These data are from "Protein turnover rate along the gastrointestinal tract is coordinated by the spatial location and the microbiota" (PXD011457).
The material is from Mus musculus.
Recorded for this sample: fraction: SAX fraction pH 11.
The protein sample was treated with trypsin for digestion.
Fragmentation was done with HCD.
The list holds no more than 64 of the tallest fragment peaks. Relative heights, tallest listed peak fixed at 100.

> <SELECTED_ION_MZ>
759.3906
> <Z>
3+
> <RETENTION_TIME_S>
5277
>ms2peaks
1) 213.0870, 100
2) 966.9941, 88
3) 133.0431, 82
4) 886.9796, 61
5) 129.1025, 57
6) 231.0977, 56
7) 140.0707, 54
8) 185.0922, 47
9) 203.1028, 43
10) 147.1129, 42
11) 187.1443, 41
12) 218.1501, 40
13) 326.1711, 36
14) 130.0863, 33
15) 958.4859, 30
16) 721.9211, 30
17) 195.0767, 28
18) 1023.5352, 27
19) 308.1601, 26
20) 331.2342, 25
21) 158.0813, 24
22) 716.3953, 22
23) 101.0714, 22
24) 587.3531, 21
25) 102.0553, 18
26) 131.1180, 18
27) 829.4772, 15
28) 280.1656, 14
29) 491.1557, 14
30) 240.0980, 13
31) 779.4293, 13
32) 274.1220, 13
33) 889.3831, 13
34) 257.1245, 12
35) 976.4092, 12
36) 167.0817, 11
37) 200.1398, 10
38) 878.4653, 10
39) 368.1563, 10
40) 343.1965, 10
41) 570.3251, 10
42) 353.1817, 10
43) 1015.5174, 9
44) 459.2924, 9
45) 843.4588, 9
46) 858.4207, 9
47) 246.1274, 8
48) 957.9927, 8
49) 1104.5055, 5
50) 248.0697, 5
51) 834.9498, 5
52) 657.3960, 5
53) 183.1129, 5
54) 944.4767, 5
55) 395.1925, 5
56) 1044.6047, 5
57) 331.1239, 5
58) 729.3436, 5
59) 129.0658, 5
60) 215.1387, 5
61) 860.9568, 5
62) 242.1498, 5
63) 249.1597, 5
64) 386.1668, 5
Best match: ETIC[Carbamidomethyl]SQDERISKLEQQLAK
Confidence: 99%
Calculated monoisotopic mass: 2275.1478 Da
Precursor error: +0.9 ppm
Explained intensity: 76%
From protein: Coronin-1C (Coro1c, Q9WUM4)
Position in protein: 453-471
Taxon: Mus musculus
Fragment matches:
101.0714,imm Q
102.0553,a1
129.1025,y1-18
130.0863,y1-17
133.0431,imm C(cam)
147.1129,y1
187.1443,internal TI-28
200.1398,y2-18
203.1028,a2
213.0870,b2-18
215.1387,internal TI
218.1501,y2
231.0977,b2
242.1498,internal QL
246.1274,internal IC[Carbamidomethyl]-28
248.0697,internal C[Carbamidomethyl]S
257.1245,internal QQ
274.1220,internal IC[Carbamidomethyl]
326.1711,b3-18
331.1239,internal SQD
331.2342,y3
368.1563,internal EQQ-18
386.1668,internal EQQ
459.2924,y4
491.1557,internal C[Carbamidomethyl]SQD
570.3251,y5-17
587.3531,y5
657.3960,y11^2
716.3953,y6
721.9211,y12^2
779.4293,y13^2
829.4772,y7
834.9498,y14-17^2
843.4588,y14^2
878.4653,y15-17^2
886.9796,y15^2
957.9927,y16-18^2
958.4859,y16-17^2
966.9941,y16^2
1023.5352,y17^2
1044.6047,y9